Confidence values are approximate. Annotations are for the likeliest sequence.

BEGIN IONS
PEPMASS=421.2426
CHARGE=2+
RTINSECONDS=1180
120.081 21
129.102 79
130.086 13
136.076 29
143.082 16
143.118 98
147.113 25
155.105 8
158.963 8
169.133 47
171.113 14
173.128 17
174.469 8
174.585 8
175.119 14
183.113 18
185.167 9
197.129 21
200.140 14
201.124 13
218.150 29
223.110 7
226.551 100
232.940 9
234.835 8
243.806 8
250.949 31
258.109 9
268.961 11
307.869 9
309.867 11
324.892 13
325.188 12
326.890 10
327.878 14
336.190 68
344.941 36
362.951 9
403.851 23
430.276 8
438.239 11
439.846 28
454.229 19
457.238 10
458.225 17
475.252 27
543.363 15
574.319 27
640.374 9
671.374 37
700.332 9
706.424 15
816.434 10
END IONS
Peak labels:
* 147.113 = y1
* 218.150 = y2
* 475.252 = y4
* 574.319 = y5
* 671.374 = y6
* 336.190 = y6²⁺
* 171.113 = b2
* 129.102 = y1-H2O
* 130.086 = y1-NH3
* 200.140 = y2-H2O
* 201.124 = y2-NH3
* 457.238 = y4-H2O
* 458.225 = y4-NH3
* 143.118 = a2
* 325.188 = int PVQ
* 454.229 = int PVQE
Proposed peptides:
  GLPVQEAK (99%)
Modifications: none
Formula: C37H64N10O12
Calculated monoisotopic mass: 840.4705 Da
Mass error: +0.2 ppm
Share of listed intensity explained: 44%
Bonds covered: 5 of 7
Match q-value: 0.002
Protein: leucine--tRNA ligase (FOMPIDRAFT_1054942, S8EYC5)
Position in protein: 500-507
Order not fixed by the main ion series: G1-L2, Q5-E6

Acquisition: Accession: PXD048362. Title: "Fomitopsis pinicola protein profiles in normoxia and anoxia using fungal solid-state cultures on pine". Sample from Fomitopsis pinicola. The protease used was trypsin. The spectra were recorded on Orbitrap Exploris 480.